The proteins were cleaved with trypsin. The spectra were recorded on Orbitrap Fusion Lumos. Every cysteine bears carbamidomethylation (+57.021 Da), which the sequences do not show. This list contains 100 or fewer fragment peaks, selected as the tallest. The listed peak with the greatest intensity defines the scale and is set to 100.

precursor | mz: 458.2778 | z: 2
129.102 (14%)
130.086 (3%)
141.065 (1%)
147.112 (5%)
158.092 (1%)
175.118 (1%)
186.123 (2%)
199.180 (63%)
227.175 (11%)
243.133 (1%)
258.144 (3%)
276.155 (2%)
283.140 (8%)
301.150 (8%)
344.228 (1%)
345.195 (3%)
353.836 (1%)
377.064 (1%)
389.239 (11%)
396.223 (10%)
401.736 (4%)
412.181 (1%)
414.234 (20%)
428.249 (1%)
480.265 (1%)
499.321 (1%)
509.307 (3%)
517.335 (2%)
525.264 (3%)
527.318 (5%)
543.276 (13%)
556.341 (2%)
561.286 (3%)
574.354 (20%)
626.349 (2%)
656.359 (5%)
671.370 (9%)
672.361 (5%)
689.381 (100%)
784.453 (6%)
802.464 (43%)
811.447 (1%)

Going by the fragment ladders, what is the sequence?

From precursor m/z 458.2778 and charge 2+, the neutral mass comes to 914.541 Da.

y series read C-terminus first; origin at water plus a proton (19.018):
y1 147.112: +128.094 = K
y3 389.239: +242.127 = maybe E + L/I, or K + N; order not shown
y? 689.381: +300.142 = maybe H + Y, or N + W; order not shown
y? 802.464: +113.083 = L/I
Spacing between the final y ion and MH+: 113.08 = L/I

Here is the b series, read from the N-terminus and starting from a proton (1.007):
b2 227.175: +226.168 = possibly L/I + L/I
b4 428.249: +201.074 = maybe N + S; order not shown
b5 527.318: +99.069 = V
b6 656.359: +129.041 = E
From the final b ion to the whole peptide (MH+ minus water): 241.18 = maybe K + L/I; order not shown

Given the precursor mass, the b ion at 656.359 and the y ion at 147.112 break bonds that are 113.08 apart: L/I

Putting the steps together: LL[201.074 Da]VELK. This is not a full sequence. L stands for leucine or isoleucine, which have the same mass.

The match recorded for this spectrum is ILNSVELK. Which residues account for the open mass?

201.074 = NS (calculated 201.075)
Calculated mass 914.544 Da; observed 914.541 Da.

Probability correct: 0.90
Runners-up: LLDTVNIK, 0.05
Assignments, assuming the first:
129.102 → y1-H2O
130.086 → y1-NH3
147.112 → y1
199.180 → a2
227.175 → b2
243.133 → int(EL)
283.140 → int(NSV-H2O)
301.150 → int(NSV)
345.195 → y6^2
389.239 → y3
401.736 → y7^2
414.234 → int(LNSV)
428.249 → b4
499.321 → a5
509.307 → b5-H2O
527.318 → b5
656.359 → b6
671.370 → y6-H2O
672.361 → y6-NH3
689.381 → y6
784.453 → y7-H2O
802.464 → y7